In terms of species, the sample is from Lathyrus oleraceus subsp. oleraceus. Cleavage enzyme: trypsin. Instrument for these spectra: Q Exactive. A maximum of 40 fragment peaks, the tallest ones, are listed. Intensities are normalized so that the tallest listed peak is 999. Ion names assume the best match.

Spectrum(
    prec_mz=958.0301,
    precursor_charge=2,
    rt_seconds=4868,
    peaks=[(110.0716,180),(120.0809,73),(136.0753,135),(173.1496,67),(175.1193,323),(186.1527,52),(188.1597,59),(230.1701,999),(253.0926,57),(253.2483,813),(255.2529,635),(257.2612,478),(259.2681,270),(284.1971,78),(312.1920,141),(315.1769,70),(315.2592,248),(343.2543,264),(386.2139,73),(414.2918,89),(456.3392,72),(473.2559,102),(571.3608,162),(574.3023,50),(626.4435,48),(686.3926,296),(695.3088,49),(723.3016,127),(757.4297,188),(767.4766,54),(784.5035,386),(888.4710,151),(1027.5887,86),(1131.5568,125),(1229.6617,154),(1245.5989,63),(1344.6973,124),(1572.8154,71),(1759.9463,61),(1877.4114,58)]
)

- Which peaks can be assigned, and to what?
  y1 (175.1193), cleaved tag (230.1701), GLL internal (284.1971), a1 (315.2592), b1 (343.2543), b2 (456.3392), b3 (571.3608), b4 (686.3926), b5 (757.4297), y7-17 (767.4766), y7 (784.5035), b6 (888.4710), y10 (1027.5887), b9 (1131.5568), y12 (1229.6617), b10 (1245.5989), y13 (1344.6973), y15 (1572.8154)

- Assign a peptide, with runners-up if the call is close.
  (+229.16)-ILDDAMAGDNVGLLLR (secure, 99%)

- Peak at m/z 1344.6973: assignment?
  What appears at m/z 1344.6973 is y13, namely the last 13 residues (DAMAGDNVGLLLR), charge 1+.